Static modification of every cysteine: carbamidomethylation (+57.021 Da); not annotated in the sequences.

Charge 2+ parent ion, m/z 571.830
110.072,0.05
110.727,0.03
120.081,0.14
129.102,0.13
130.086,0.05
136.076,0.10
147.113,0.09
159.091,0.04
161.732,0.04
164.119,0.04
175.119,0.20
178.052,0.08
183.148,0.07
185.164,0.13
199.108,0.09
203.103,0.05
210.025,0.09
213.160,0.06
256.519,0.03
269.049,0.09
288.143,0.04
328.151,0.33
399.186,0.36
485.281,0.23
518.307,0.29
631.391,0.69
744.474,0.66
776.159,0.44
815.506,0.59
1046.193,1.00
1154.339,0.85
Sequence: (+27.99)-GLEAILSQRK
P(correct): 85%
Competing matches: anything else 15%
Modified residues: formylation on the N-terminus; Formula: C49H87N15O16; Calculated monoisotopic mass: 1141.6455 Da; Matched intensity: 50%; Backbone bonds with an ion: 6 of 9; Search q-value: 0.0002; Neutral mass: 1141.645 Da
Peak annotations: y1-H2O+ 129.102, y1-NH3+ 130.086, y1+ 147.113, b2+ 199.108, b3+ 328.151, b4+ 399.186, internal LSQR 485.281, y4+ 518.307, y5+ 631.391, y6+ 744.474, y7+ 815.506

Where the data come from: The sample derives from Chlamydomonas reinhardtii. Digested with trypsin. Mass spectrometer used: Q Exactive HF.